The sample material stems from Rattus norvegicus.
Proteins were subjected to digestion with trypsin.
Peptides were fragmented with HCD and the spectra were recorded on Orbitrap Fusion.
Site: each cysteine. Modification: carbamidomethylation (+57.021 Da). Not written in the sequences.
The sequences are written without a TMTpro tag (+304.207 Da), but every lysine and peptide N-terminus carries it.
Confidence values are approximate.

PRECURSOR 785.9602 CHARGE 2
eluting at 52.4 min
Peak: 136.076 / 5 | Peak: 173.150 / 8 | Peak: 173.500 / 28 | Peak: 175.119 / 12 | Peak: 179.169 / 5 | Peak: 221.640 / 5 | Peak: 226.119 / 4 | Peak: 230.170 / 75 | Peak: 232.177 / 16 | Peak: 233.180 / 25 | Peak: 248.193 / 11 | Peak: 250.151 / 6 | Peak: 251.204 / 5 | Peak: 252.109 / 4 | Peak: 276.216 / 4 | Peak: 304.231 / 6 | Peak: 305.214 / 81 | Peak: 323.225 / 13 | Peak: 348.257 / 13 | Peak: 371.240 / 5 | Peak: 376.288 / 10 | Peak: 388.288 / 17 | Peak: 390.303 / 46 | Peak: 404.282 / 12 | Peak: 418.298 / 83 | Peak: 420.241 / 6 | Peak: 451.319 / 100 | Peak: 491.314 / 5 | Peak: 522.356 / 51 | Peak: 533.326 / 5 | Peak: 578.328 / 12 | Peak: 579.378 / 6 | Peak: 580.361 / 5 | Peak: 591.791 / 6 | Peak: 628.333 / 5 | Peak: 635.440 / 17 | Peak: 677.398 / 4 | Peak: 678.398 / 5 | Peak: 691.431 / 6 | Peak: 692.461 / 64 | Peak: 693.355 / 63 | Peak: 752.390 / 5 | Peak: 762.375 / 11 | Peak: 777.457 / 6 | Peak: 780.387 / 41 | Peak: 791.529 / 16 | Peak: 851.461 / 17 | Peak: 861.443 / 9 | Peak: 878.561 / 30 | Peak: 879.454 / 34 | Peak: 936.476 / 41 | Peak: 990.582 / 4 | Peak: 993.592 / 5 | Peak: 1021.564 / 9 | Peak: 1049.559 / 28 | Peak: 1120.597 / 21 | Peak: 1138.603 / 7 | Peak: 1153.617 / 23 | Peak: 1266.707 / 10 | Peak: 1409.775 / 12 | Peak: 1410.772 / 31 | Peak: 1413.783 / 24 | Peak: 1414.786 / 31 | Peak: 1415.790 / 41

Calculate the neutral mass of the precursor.
In daltons, 1569.906, from (m/z − 1.00728) × 2.

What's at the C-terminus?
K, that is, lysine.

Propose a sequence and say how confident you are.
ICDSVGLAK
Confidence in the match: 99%

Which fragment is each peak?
305.214 tag ion; 390.303 a1; 418.298 b1; 451.319 y1; 522.356 y2; 578.328 b2; 635.440 y3; 692.461 y4; 693.355 b3; 752.390 a4; 762.375 b4-H2O; 780.387 b4; 791.529 y5; 851.461 a5; 861.443 b5-H2O; 878.561 y6; 879.454 b5; 936.476 b6; 993.592 y7; 1021.564 a7; 1049.559 b7; 1120.597 b8; 1153.617 y8

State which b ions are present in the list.
b1, b2, b3, b4, b5, b6, b7 and b8.

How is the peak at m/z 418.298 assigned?
At m/z 418.298: b1, corresponding to the first residue (I), charge 1+.

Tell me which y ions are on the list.
y1, y2, y3, y4, y5, y6, y7 and y8.